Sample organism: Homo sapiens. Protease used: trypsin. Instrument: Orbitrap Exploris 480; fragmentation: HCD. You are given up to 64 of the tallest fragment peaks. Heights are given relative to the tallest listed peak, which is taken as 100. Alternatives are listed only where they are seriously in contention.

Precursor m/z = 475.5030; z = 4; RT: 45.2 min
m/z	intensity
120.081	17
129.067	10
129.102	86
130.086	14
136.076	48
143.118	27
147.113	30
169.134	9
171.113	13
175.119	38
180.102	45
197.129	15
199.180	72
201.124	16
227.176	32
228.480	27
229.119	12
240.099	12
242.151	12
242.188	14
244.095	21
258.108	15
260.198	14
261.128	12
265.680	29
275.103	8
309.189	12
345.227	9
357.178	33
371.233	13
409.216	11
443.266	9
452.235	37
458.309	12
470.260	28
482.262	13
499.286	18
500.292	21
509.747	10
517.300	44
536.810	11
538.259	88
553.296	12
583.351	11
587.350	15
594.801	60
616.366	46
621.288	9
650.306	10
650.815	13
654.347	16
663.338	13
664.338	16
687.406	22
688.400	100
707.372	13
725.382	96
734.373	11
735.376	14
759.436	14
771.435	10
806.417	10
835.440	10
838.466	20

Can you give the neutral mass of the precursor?
1897.983 Da, found by subtracting 1.00728 from the m/z and multiplying the difference by 4.

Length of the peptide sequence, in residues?
It contains 16 residues.

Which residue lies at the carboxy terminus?
Arginine, i.e. R.

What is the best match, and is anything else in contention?
1. LLQDLQLGDEEDARKR - 99%

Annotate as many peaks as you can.
538.259 = y9^2, 199.180 = a2, 594.801 = y10^2, 175.119 = y1, 452.235 = y7^2, 357.178 = internal LQD, 227.176 = b2, 265.680 = y4^2, 470.260 = b4, 509.747 = y8^2
Probable co-eluting peptide: LKEYEAAVEQLK/3 at m/z 474.26, with 147.113 = y1, 242.188 = b2, 260.198 = y2, 517.300 = y4, 616.366 = y5, 663.338 = b5, 687.406 = y6, 734.373 = b6